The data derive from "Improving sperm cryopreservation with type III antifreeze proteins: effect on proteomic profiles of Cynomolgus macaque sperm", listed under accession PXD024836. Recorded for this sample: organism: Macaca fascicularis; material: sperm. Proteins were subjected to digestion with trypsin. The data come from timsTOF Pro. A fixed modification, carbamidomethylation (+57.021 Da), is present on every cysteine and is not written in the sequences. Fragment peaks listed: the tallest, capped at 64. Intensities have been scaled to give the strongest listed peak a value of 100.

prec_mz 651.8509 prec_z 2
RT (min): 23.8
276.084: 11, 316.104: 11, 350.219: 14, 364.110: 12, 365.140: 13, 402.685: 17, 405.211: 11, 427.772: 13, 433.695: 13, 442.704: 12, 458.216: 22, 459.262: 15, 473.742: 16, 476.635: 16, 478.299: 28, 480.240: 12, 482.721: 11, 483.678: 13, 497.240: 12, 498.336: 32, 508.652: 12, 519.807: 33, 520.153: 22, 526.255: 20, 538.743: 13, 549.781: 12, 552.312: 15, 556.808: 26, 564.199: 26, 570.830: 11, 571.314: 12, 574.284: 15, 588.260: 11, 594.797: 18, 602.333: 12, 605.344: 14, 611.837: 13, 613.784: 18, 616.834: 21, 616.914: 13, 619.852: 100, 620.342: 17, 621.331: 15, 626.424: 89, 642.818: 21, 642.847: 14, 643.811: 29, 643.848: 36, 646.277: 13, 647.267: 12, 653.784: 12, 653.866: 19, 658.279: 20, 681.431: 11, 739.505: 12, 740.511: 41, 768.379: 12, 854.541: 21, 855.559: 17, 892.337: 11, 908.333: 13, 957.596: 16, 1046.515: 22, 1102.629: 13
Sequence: AEM(+15.99)TDIKPILR - confident
Elemental formula: C56H99N15O18S; Monoisotopic mass: 1301.7013 Da; Error: -10.8 ppm; Matched intensity: 29%; Cleavages seen: 6 of 10; Observed mass: 1301.687 Da
Fragment annotation:
m/z 498.336: y4
m/z 626.424: y5
m/z 739.505: y6
m/z 854.541: y7
m/z 427.772: y7^2
m/z 478.299: y8^2
m/z 1102.629: y9
m/z 564.199: b5
m/z 442.704: b8-18^2
m/z 619.852: parent-64^2
m/z 642.847: parent-18^2